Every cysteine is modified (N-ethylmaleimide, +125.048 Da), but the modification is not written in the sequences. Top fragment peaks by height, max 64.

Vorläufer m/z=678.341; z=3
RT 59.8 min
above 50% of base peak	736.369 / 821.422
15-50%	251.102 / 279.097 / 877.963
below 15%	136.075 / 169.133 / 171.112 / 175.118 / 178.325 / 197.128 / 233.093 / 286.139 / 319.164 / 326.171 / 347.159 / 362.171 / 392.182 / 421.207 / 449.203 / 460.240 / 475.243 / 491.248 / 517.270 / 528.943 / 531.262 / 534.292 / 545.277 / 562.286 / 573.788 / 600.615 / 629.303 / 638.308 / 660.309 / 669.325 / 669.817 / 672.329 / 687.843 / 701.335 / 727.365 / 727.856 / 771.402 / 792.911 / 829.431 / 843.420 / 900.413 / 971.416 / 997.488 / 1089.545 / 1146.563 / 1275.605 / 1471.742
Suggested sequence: DYLGLPVEGPYKPEHYR (0.99)
Elemental formula: C95H137N23O27 | Calculated monoisotopic mass: 2032.0054 Da | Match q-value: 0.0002 | Measured neutral mass: 2032.001 Da
Peak annotations:
- 136.075: Imm-Y
- 169.133: internal PV-CO
- 171.112: internal LG
- 175.118: y1
- 197.128: internal PV
- 251.102: a2
- 279.097: b2
- 286.139: internal VEG
- 326.171: internal PVE
- 392.182: b3
- 421.207: a4
- 449.203: b4
- 475.243: y3
- 534.292: a5
- 545.277: y8++
- 562.286: b5
- 573.788: y9++
- 629.303: y10-H2O++
- 638.308: y10++
- 687.843: y11++
- 701.335: y5
- 727.365: y12-H2O++
- 727.856: y12-NH3++
- 736.369: y12++
- 792.911: y13++
- 821.422: y14++
- 829.431: y6
- 877.963: y15++
- 1089.545: y8
- 1146.563: y9
- 1275.605: y10
- 1471.742: y12

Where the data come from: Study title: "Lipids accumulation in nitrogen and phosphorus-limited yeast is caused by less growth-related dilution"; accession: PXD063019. The study covers Yarrowia lipolytica and Rhodotorula toruloides. Sample conditions: strain: IFO0880; material: cells; method: label-free data-dependent acquisition, Orbitrap Fusion Lumos. Proteolytic enzyme: trypsin. The spectra were recorded with HCD fragmentation.